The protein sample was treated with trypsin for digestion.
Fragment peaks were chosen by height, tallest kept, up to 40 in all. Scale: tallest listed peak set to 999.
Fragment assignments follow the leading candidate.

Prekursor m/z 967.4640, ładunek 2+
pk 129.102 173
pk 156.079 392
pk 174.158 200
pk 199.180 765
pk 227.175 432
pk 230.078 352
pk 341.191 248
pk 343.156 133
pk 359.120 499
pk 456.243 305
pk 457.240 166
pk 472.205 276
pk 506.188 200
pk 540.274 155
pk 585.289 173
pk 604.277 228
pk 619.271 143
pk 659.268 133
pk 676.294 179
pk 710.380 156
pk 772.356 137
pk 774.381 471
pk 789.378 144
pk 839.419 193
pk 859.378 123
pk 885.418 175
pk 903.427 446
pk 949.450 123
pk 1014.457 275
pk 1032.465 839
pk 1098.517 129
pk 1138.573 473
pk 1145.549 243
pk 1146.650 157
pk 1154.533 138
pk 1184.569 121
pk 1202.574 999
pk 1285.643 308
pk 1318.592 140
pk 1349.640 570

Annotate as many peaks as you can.
y1 +H at 156.079; y4 +TTV at 457.240; y5 +M(+15.99) at 604.277; y7 +GL at 774.381; y8 +E at 903.427; y9 +E at 1032.465; y10 +I at 1145.549; y11 +G at 1202.574; y12 +F at 1349.640; b2 +II at 227.175; b4 +ND at 456.243; b5 +E at 585.289; b7 +FG at 789.378; y5-CH4SO at 540.274; y7-CH4SO at 710.380; y9-H2O at 1014.457; y11-CH4SO at 1138.573; y11-H2O at 1184.569; y12-CH4SO at 1285.643; b7-NH3 at 772.356; a2 at 199.180; int. ND at 230.078; int. NDE at 359.120; int. INDE at 472.205; int. NDEF at 506.188

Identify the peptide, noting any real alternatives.
IINDEFGIEEGLM(+15.99)TTVH (prob. 99%)

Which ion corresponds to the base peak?
The ion y11 accounts for m/z 1202.574: the last 11 residues (GIEEGLMTTVH), charge 1+.

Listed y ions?
y1, y4, y5, y7, y8, y9, y10, y11 and y12.